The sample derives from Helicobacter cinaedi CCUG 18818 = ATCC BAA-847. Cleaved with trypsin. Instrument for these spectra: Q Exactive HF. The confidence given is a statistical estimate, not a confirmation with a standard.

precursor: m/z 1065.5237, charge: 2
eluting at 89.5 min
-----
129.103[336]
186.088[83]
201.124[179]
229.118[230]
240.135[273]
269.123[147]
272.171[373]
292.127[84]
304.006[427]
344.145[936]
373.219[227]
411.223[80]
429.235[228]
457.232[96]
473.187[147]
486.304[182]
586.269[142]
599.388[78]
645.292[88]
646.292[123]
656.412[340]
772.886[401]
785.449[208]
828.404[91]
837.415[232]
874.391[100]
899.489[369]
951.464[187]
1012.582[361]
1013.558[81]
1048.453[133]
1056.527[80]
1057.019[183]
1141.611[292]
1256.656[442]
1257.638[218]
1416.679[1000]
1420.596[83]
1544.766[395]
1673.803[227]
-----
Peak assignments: 272.171: y2 +PR | 373.219: y3 +T | 486.304: y4 +L | 599.388: y5 +L | 656.412: y6 +G | 785.449: y7 +E | 899.489: y8 +N | 1012.582: y9 +I | 1141.611: y10 +E | 1256.656: y11 +D | 1416.679: y12 +C[+57.0215] | 1544.766: y13 +K | 772.886: y13^2 | 1673.803: y14 +E | 837.415: y14^2 | 951.464: y16^2 +DI | 229.118: b2 +LD | 344.145: b3 +D | 457.232: b4 +I | 586.269: b5 +E | 874.391: b7 +KC[+57.0215] | 828.404: y14-18^2 | 201.124: a2 | 429.235: a4 | 1056.527: precursor-18^2 | 1057.019: precursor-17^2 | 473.187: int(DDIE)
Candidates:
#1 LDDIEKC[+57.0215]DEINEGLLTPR (prob. 99%)
Formula: C89H148N24O34S
Theoretical neutral mass: 2129.0310 Da
Mass error: +0.8 ppm
Explained intensity: 78%
Bonds covered: 15 of 17
Precursor neutral mass: 2129.033 Da